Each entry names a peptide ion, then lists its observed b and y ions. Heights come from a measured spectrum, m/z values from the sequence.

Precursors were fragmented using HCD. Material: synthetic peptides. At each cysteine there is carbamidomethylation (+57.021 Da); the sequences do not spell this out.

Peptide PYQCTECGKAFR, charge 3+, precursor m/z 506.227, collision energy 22
968.462 <0.030> y8
738.372 <0.057> y6
710.311 <0.797> y11++
628.779 <1.000> y10++
578.341 <0.066> y5
564.750 <0.399> y9++
549.213 <0.033> b4
484.735 <0.113> y8++
393.224 <0.054> y3
389.182 <0.116> b3
369.689 <0.109> y6++
289.674 <0.033> y5++
261.123 <0.263> b2
175.119 <0.045> y1

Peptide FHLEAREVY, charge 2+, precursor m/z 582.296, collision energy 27
1016.516 <0.018> y8
982.510 <0.037> b8
883.442 <0.021> b7
879.457 <1.000> y7
766.373 <0.339> y6
754.399 <0.006> b6
637.330 <0.142> y5
598.298 <0.007> b5
566.293 <0.021> y4
527.261 <0.030> b4
508.762 <0.606> y8++
491.759 <0.214> b8++
442.225 <0.070> b7++
398.219 <0.174> b3
377.703 <0.003> b6++
285.135 <0.737> b2
281.150 <0.009> y2
182.081 <0.038> y1

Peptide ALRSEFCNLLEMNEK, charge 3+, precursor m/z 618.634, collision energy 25
1150.523 <0.011> y9
1091.530 <0.150> b9
990.492 <0.128> y8
978.446 <0.419> b8
891.929 <0.011> y14++
876.450 <0.151> y7
864.403 <0.106> b7
763.365 <1.000> y6
704.373 <0.201> b6
667.332 <0.014> b11++
650.281 <0.812> y5
602.811 <0.022> b10++
575.765 <0.012> y9++
557.304 <0.094> b5
546.269 <0.328> b9++
521.239 <0.259> y4
489.727 <0.260> b8++
438.728 <0.026> y7++
432.705 <0.079> b7++
390.198 <0.098> y3
382.186 <0.048> y6++
352.690 <0.025> b6++
341.230 <0.031> b3
276.155 <0.030> y2
261.123 <0.012> y4++
185.128 <0.022> b2
147.113 <0.068> y1

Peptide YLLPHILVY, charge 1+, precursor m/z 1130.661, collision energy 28
949.587 <0.839> b8
854.513 <0.134> y7
850.519 <0.688> b7
741.429 <0.857> y6
737.434 <1.000> b6
644.377 <0.071> y5
624.350 <0.600> b5
507.318 <0.016> y4
487.292 <0.023> b4
390.239 <0.038> b3
281.150 <0.030> y2
277.155 <0.054> b2

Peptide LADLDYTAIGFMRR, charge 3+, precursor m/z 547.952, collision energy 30
951.519 <0.004> y8
850.472 <0.007> y7
779.435 <0.006> y6
764.882 <0.615> y13++
734.369 <0.008> b13++
729.364 <1.000> y12++
671.850 <0.339> y11++
666.350 <0.017> y5
615.308 <0.292> y10++
557.795 <0.333> y9++
528.266 <0.007> b5
476.263 <0.046> y8++
462.261 <0.005> y3
425.739 <0.017> y7++
413.239 <0.011> b4
390.221 <0.008> y6++
300.155 <0.133> b3
185.128 <0.157> b2
175.119 <0.053> y1

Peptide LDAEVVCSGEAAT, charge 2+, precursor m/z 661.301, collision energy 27
1131.499 <0.365> b11
1060.462 <0.521> b10
794.335 <0.278> y8
695.266 <0.312> y7
627.335 <0.568> b6
528.266 <1.000> b5
429.198 <0.532> b4
300.155 <0.789> b3
229.118 <0.548> b2
191.103 <0.372> y2
120.066 <0.536> y1

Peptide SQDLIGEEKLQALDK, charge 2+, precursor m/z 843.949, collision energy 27
1540.785 <0.049> b14
1471.800 <0.112> y13
1425.758 <0.049> b13
1356.773 <0.051> y12
1312.674 <0.045> b12
1243.689 <0.322> y11
1241.637 <0.058> b11
1130.605 <0.943> y10
1113.579 <0.091> b10
1073.584 <0.100> y9
1000.495 <0.016> b9
944.541 <0.151> y8
872.400 <0.030> b8
815.499 <0.111> y7
800.433 <0.023> y14++
770.896 <0.026> b14++
743.357 <0.036> b7
736.404 <0.203> y13++
713.383 <0.006> b13++
687.404 <0.133> y6
678.890 <0.173> y12++
656.841 <0.021> b12++
622.348 <0.092> y11++
621.322 <0.008> b11++
614.314 <0.025> b6
574.320 <0.128> y5
565.806 <0.056> y10++
557.293 <0.234> b5
446.261 <0.199> y4
444.209 <0.729> b4
375.224 <0.132> y3
331.125 <1.000> b3
262.140 <0.302> y2
216.098 <0.309> b2
147.113 <0.140> y1

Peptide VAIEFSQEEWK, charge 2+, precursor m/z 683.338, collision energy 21
1266.600 <0.100> y10
1195.563 <0.346> y9
1082.479 <0.746> y8
1033.484 <0.119> b9
953.436 <0.877> y7
806.368 <0.610> y6
719.336 <0.185> y5
598.285 <1.000> y9++
591.277 <0.212> y4
560.308 <0.189> b5
462.235 <0.125> y3
413.239 <0.498> b4
333.192 <0.195> y2
284.197 <0.339> b3
171.113 <0.491> b2
147.113 <0.243> y1